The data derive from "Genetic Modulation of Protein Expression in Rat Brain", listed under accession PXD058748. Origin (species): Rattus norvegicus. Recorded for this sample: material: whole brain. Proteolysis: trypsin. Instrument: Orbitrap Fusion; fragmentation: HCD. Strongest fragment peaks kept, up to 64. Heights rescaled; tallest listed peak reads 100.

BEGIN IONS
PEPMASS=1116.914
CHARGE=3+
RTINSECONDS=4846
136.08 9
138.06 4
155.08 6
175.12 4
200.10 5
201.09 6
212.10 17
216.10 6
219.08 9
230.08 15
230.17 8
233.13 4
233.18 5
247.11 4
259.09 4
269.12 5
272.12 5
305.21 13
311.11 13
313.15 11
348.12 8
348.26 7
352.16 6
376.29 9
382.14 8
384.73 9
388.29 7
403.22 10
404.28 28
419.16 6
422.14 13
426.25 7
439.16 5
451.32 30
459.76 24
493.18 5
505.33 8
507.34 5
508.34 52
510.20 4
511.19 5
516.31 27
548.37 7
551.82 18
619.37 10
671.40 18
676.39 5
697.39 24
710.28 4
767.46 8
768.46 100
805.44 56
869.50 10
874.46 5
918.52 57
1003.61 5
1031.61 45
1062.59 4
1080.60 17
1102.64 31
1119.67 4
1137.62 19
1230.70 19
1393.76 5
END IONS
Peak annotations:
- 136.08: imm(Y)
- 155.08: internal GP
- 200.10: internal AQ
- 201.09: internal AE
- 212.10: internal PN
- 216.10: internal TN
- 219.08: internal M(ox)A
- 269.12: internal GPN
- 272.12: internal AEA
- 305.21: tag ion
- 311.11: internal YM(ox)
- 313.15: internal PNT
- 348.12: internal M(ox)AE
- 376.29: a1
- 382.14: internal YM(ox)A
- 384.73: y4 2+
- 404.28: b1
- 419.16: internal M(ox)AEA
- 426.25: y5-H2O 2+
- 439.16: internal QYM(ox)
- 451.32: y1
- 505.33: b2
- 508.34: y2
- 510.20: internal AQYM(ox)
- 511.19: internal YM(ox)AE
- 619.37: b3
- 671.40: y3
- 676.39: b4
- 768.46: y4
- 805.44: b5
- 869.50: y5
- 918.52: b6
- 1003.61: a7
- 1031.61: b7
- 1062.59: y7-H2O
- 1080.60: y7
- 1102.64: b8
- 1137.62: y8
- 1230.70: b9
- 1393.76: b10
ID: (tmtpro)-VTNGELLAQYM(ox)AEAASELGPNTPYGK(tmtpro)
Reliability: almost certain, 99%
Other possibilities: none in contention
PTMs: a TMTpro tag on the N-terminus, oxidation on M11 and a TMTpro tag on K26
Explained intensity: 76%
Bond coverage: 17 of 25
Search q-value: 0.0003
Protein match: Endophilin-B2 (Sh3glb2, Q5PPJ9)
Residues: 88-113
Organism: Rattus norvegicus